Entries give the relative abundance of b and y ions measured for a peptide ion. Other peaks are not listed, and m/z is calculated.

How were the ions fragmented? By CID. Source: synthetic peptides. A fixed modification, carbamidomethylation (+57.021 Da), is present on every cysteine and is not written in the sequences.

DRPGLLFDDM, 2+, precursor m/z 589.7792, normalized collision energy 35
x 265.085 RelativeIntensity 19 label y2
x 270.150 RelativeIntensity 1 label b5(2+)
x 272.135 RelativeIntensity 41 label b2
x 369.188 RelativeIntensity 1 label b3
x 380.112 RelativeIntensity 17 label y3
x 400.227 RelativeIntensity 7 label b7(2+)
x 426.210 RelativeIntensity 7 label b4
x 457.740 RelativeIntensity 9 label b8(2+)
x 515.254 RelativeIntensity 47 label b9(2+)
x 527.181 RelativeIntensity 46 label y4
x 532.266 RelativeIntensity 19 label y9(2+)
x 539.294 RelativeIntensity 72 label b5
x 640.265 RelativeIntensity 51 label y5
x 652.378 RelativeIntensity 78 label b6
x 753.349 RelativeIntensity 8 label y6
x 799.446 RelativeIntensity 57 label b7
x 810.370 RelativeIntensity 1 label y7
x 907.423 RelativeIntensity 100 label y8
x 914.473 RelativeIntensity 36 label b8
x 1029.500 RelativeIntensity 35 label b9

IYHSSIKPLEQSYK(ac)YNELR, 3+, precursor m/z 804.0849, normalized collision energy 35
x 288.203 RelativeIntensity 9 label y2
x 414.214 RelativeIntensity 19 label b3
x 415.232 RelativeIntensity 4 label b7(2+)
x 417.246 RelativeIntensity 4 label y3
x 432.732 RelativeIntensity 4 label y6(2+)
x 501.246 RelativeIntensity 6 label b4
x 514.264 RelativeIntensity 9 label y7(2+)
x 520.300 RelativeIntensity 2 label b9(2+)
x 531.289 RelativeIntensity 17 label y4
x 557.780 RelativeIntensity 2 label y8(2+)
x 584.822 RelativeIntensity 4 label b10(2+)
x 588.278 RelativeIntensity 6 label b5
x 621.809 RelativeIntensity 4 label y9(2+)
x 648.851 RelativeIntensity 11 label b11(2+)
x 686.331 RelativeIntensity 2 label y10(2+)
x 692.367 RelativeIntensity 15 label b12(2+)
x 694.352 RelativeIntensity 45 label y5
x 701.362 RelativeIntensity 13 label b6
x 773.899 RelativeIntensity 8 label b13(2+)
x 829.457 RelativeIntensity 6 label b7
x 855.446 RelativeIntensity 17 label y13(2+)
x 858.951 RelativeIntensity 34 label b14(2+)
x 864.457 RelativeIntensity 28 label y6
x 911.989 RelativeIntensity 17 label y14(2+)
x 926.509 RelativeIntensity 2 label b8
x 940.483 RelativeIntensity 15 label b15(2+)
x 955.505 RelativeIntensity 30 label y15(2+)
x 997.505 RelativeIntensity 6 label b16(2+)
x 999.021 RelativeIntensity 100 label y16(2+)
x 1027.521 RelativeIntensity 23 label y7
x 1039.594 RelativeIntensity 4 label b9
x 1062.026 RelativeIntensity 21 label b17(2+)
x 1067.550 RelativeIntensity 40 label y17(2+)
x 1114.553 RelativeIntensity 23 label y8
x 1118.568 RelativeIntensity 13 label b18(2+)
x 1168.636 RelativeIntensity 6 label b10
x 1242.611 RelativeIntensity 9 label y9
x 1296.695 RelativeIntensity 4 label b11
x 1371.654 RelativeIntensity 4 label y10
x 1383.727 RelativeIntensity 4 label b12
x 1581.791 RelativeIntensity 6 label y12

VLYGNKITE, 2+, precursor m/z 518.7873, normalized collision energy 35
x 148.060 RelativeIntensity 2 label y1
x 213.160 RelativeIntensity 30 label b2
x 249.108 RelativeIntensity 22 label y2
x 331.179 RelativeIntensity 5 label y6(2+)
x 362.192 RelativeIntensity 2 label y3
x 376.223 RelativeIntensity 6 label b3
x 412.711 RelativeIntensity 25 label y7(2+)
x 433.245 RelativeIntensity 2 label b4
x 445.261 RelativeIntensity 4 label b8(2+)
x 469.253 RelativeIntensity 4 label y8(2+)
x 490.287 RelativeIntensity 2 label y4
x 547.287 RelativeIntensity 1 label b5
x 604.330 RelativeIntensity 3 label y5
x 661.352 RelativeIntensity 22 label y6
x 675.382 RelativeIntensity 3 label b6
x 788.466 RelativeIntensity 30 label b7
x 824.415 RelativeIntensity 100 label y7
x 889.514 RelativeIntensity 21 label b8
x 937.499 RelativeIntensity 2 label y8

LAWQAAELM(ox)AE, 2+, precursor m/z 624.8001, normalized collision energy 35
x 219.098 RelativeIntensity 7 label y2
x 366.133 RelativeIntensity 13 label y3
x 371.208 RelativeIntensity 13 label b3
x 479.217 RelativeIntensity 73 label y4
x 499.266 RelativeIntensity 13 label b4
x 570.303 RelativeIntensity 13 label b5
x 608.260 RelativeIntensity 100 label y5
x 641.341 RelativeIntensity 67 label b6
x 679.297 RelativeIntensity 20 label y6
x 750.334 RelativeIntensity 27 label y7
x 770.383 RelativeIntensity 73 label b7
x 878.392 RelativeIntensity 13 label y8
x 883.467 RelativeIntensity 13 label b8
x 1030.503 RelativeIntensity 20 label b9
x 1101.540 RelativeIntensity 13 label b10

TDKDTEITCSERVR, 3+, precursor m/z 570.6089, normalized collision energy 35
x 175.119 RelativeIntensity 2 label y1
x 215.648 RelativeIntensity 6 label y3(2+)
x 217.082 RelativeIntensity 5 label b2
x 345.177 RelativeIntensity 3 label b3
x 403.701 RelativeIntensity 2 label y6(2+)
x 430.288 RelativeIntensity 2 label y3
x 454.224 RelativeIntensity 9 label y7(2+)
x 460.204 RelativeIntensity 15 label b4
x 510.766 RelativeIntensity 28 label y8(2+)
x 532.732 RelativeIntensity 3 label b9(2+)
x 559.331 RelativeIntensity 35 label y4
x 561.251 RelativeIntensity 19 label b5
x 575.288 RelativeIntensity 1 label y9(2+)
x 625.812 RelativeIntensity 89 label y10(2+)
x 646.363 RelativeIntensity 1 label y5
x 683.325 RelativeIntensity 100 label y11(2+)
x 690.294 RelativeIntensity 6 label b6
x 718.820 RelativeIntensity 6 label b12(2+)
x 747.372 RelativeIntensity 76 label y12(2+)
x 768.354 RelativeIntensity 5 label b13(2+)
x 803.378 RelativeIntensity 2 label b7
x 804.886 RelativeIntensity 10 label y13(2+)
x 806.394 RelativeIntensity 1 label y6
x 1280.531 RelativeIntensity 1 label b11

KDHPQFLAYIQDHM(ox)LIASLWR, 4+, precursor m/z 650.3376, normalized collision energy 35
x 244.129 RelativeIntensity 6 label b2
x 281.161 RelativeIntensity 2 label y4(2+)
x 289.489 RelativeIntensity 1 label b7(3+)
x 303.653 RelativeIntensity 3 label b5(2+)
x 316.679 RelativeIntensity 3 label y5(2+)
x 361.198 RelativeIntensity 10 label y2
x 367.522 RelativeIntensity 2 label b9(3+)
x 373.221 RelativeIntensity 5 label y6(2+)
x 377.188 RelativeIntensity 9 label b6(2+)
x 381.188 RelativeIntensity 23 label b3
x 405.217 RelativeIntensity 2 label b10(3+)
x 419.885 RelativeIntensity 18 label y10(3+)
x 429.763 RelativeIntensity 2 label y7(2+)
x 433.730 RelativeIntensity 22 label b7(2+)
x 447.903 RelativeIntensity 2 label b11(3+)
x 462.571 RelativeIntensity 1 label y11(3+)
x 469.248 RelativeIntensity 31 label b8(2+)
x 474.282 RelativeIntensity 9 label y3
x 478.241 RelativeIntensity 3 label b4
x 486.245 RelativeIntensity 4 label b12(3+)
x 500.266 RelativeIntensity 3 label y12(3+)
x 503.281 RelativeIntensity 8 label y8(2+)
x 531.932 RelativeIntensity 4 label b13(3+)
x 550.780 RelativeIntensity 28 label b9(2+)
x 554.620 RelativeIntensity 8 label y13(3+)
x 561.314 RelativeIntensity 27 label y4
x 571.811 RelativeIntensity 8 label y9(2+)
x 578.299 RelativeIntensity 4 label y14(3+)
x 580.944 RelativeIntensity 14 label b14(3+)
x 606.299 RelativeIntensity 12 label b5
x 607.322 RelativeIntensity 28 label b10(2+)
x 615.994 RelativeIntensity 8 label y15(3+)
x 618.638 RelativeIntensity 17 label b15(3+)
x 629.324 RelativeIntensity 24 label y10(2+)
x 632.352 RelativeIntensity 90 label y5
x 656.333 RelativeIntensity 2 label b16(3+)
x 665.017 RelativeIntensity 4 label y16(3+)
x 671.351 RelativeIntensity 5 label b11(2+)
x 680.012 RelativeIntensity 6 label b17(3+)
x 693.353 RelativeIntensity 23 label y11(2+)
x 707.703 RelativeIntensity 1 label y17(3+)
x 709.023 RelativeIntensity 5 label b18(3+)
x 728.865 RelativeIntensity 3 label b12(2+)
x 740.054 RelativeIntensity 93 label y18(3+)
x 745.436 RelativeIntensity 14 label y6
x 746.717 RelativeIntensity 9 label b19(3+)
x 749.895 RelativeIntensity 37 label y12(2+)
x 753.368 RelativeIntensity 7 label b6
x 785.740 RelativeIntensity 10 label y19(3+)
x 797.394 RelativeIntensity 11 label b13(2+)
x 808.744 RelativeIntensity 2 label b20(3+)
x 824.083 RelativeIntensity 15 label y20(3+)
x 831.427 RelativeIntensity 62 label y13(2+)
x 858.520 RelativeIntensity 10 label y7
x 866.946 RelativeIntensity 100 label y14(2+)
x 870.912 RelativeIntensity 9 label b14(2+)
x 923.488 RelativeIntensity 21 label y15(2+)
x 927.454 RelativeIntensity 31 label b15(2+)
x 937.489 RelativeIntensity 7 label b8
x 983.996 RelativeIntensity 8 label b16(2+)
x 997.022 RelativeIntensity 24 label y16(2+)
x 1005.555 RelativeIntensity 2 label y8
x 1019.514 RelativeIntensity 2 label b17(2+)
x 1100.552 RelativeIntensity 3 label b9

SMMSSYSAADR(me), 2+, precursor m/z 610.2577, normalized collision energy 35
x 189.135 RelativeIntensity 17 label y1
x 219.080 RelativeIntensity 24 label b2
x 304.162 RelativeIntensity 14 label y2
x 350.120 RelativeIntensity 20 label b3
x 375.199 RelativeIntensity 33 label y3
x 392.185 RelativeIntensity 3 label y7(2+)
x 437.152 RelativeIntensity 12 label b4
x 446.236 RelativeIntensity 34 label y4
x 501.221 RelativeIntensity 89 label y9(2+)
x 524.184 RelativeIntensity 100 label b5
x 533.268 RelativeIntensity 84 label y5
x 566.742 RelativeIntensity 9 label y10(2+)
x 687.248 RelativeIntensity 26 label b6
x 696.331 RelativeIntensity 68 label y6
x 774.280 RelativeIntensity 11 label b7
x 783.363 RelativeIntensity 50 label y7
x 845.317 RelativeIntensity 11 label b8
x 870.395 RelativeIntensity 93 label y8
x 916.354 RelativeIntensity 10 label b9
x 1001.436 RelativeIntensity 74 label y9
x 1031.381 RelativeIntensity 17 label b10

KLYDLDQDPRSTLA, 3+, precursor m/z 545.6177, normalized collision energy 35
x 322.690 RelativeIntensity 2 label y6(2+)
x 438.727 RelativeIntensity 2 label b7(2+)
x 444.233 RelativeIntensity 3 label y8(2+)
x 496.240 RelativeIntensity 9 label b8(2+)
x 501.746 RelativeIntensity 1 label y9(2+)
x 622.817 RelativeIntensity 2 label b10(2+)
x 633.361 RelativeIntensity 1 label b5
x 644.373 RelativeIntensity 7 label y6
x 716.857 RelativeIntensity 11 label b12(2+)
x 748.388 RelativeIntensity 2 label b6
x 759.400 RelativeIntensity 3 label y7
x 773.399 RelativeIntensity 100 label b13(2+)
x 991.473 RelativeIntensity 2 label b8

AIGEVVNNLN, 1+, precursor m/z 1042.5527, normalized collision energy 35
x 470.261 RelativeIntensity 3 label b5
x 474.231 RelativeIntensity 9 label y4
x 569.329 RelativeIntensity 13 label b6
x 573.299 RelativeIntensity 13 label y5
x 672.367 RelativeIntensity 8 label y6
x 683.372 RelativeIntensity 9 label b7
x 797.415 RelativeIntensity 18 label b8
x 801.410 RelativeIntensity 3 label y7
x 858.432 RelativeIntensity 20 label y8
x 910.499 RelativeIntensity 100 label b9
x 971.516 RelativeIntensity 3 label y9

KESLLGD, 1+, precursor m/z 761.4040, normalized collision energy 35
x 258.145 RelativeIntensity 25 label b2
x 304.150 RelativeIntensity 9 label y3
x 345.177 RelativeIntensity 7 label b3
x 417.234 RelativeIntensity 1 label y4
x 458.261 RelativeIntensity 25 label b4
x 504.266 RelativeIntensity 8 label y5
x 571.345 RelativeIntensity 100 label b5
x 628.366 RelativeIntensity 38 label b6
x 633.309 RelativeIntensity 11 label y6

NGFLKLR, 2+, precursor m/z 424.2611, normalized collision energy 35
x 172.072 RelativeIntensity 3 label b2
x 175.119 RelativeIntensity 3 label y1
x 288.203 RelativeIntensity 8 label y2
x 319.140 RelativeIntensity 16 label b3
x 338.729 RelativeIntensity 13 label y5(2+)
x 367.240 RelativeIntensity 18 label y6(2+)
x 416.298 RelativeIntensity 100 label y3
x 432.224 RelativeIntensity 1 label b4
x 529.382 RelativeIntensity 26 label y4
x 673.403 RelativeIntensity 2 label b6
x 676.450 RelativeIntensity 6 label y5
x 733.472 RelativeIntensity 2 label y6

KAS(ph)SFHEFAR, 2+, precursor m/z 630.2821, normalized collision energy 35
x 200.139 RelativeIntensity 11 label b2
x 246.156 RelativeIntensity 9 label y2
x 301.123 RelativeIntensity 8 label b5(2+)
x 330.167 RelativeIntensity 12 label y5(2+)
x 367.138 RelativeIntensity 16 label b3
x 369.652 RelativeIntensity 16 label b6(2+)
x 393.224 RelativeIntensity 45 label y3
x 403.701 RelativeIntensity 22 label y6(2+)
x 434.173 RelativeIntensity 1 label b7(2+)
x 447.217 RelativeIntensity 4 label y7(2+)
x 454.170 RelativeIntensity 7 label b4
x 507.708 RelativeIntensity 4 label b8(2+)
x 522.267 RelativeIntensity 71 label y4
x 530.716 RelativeIntensity 92 label y8(2+)
x 543.226 RelativeIntensity 28 label b9(2+)
x 566.235 RelativeIntensity 100 label y9(2+)
x 601.238 RelativeIntensity 79 label b5
x 659.326 RelativeIntensity 44 label y5
x 738.297 RelativeIntensity 16 label b6
x 806.394 RelativeIntensity 29 label y6
x 867.340 RelativeIntensity 19 label b7
x 893.426 RelativeIntensity 65 label y7
x 1060.425 RelativeIntensity 26 label y8
x 1085.445 RelativeIntensity 13 label b9
x 1131.462 RelativeIntensity 18 label y9

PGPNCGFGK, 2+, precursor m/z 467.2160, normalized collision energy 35
x 147.113 RelativeIntensity 6 label y1
x 155.081 RelativeIntensity 13 label b2
x 204.134 RelativeIntensity 18 label y2
x 204.616 RelativeIntensity 2 label y4(2+)
x 252.134 RelativeIntensity 1 label b3
x 351.203 RelativeIntensity 8 label y3
x 366.177 RelativeIntensity 9 label b4
x 390.179 RelativeIntensity 100 label y7(2+)
x 408.224 RelativeIntensity 14 label y4
x 418.690 RelativeIntensity 41 label y8(2+)
x 526.208 RelativeIntensity 5 label b5
x 568.255 RelativeIntensity 17 label y5
x 583.229 RelativeIntensity 5 label b6
x 682.298 RelativeIntensity 13 label y6
x 730.298 RelativeIntensity 23 label b7
x 779.350 RelativeIntensity 71 label y7
x 787.319 RelativeIntensity 9 label b8
x 836.372 RelativeIntensity 69 label y8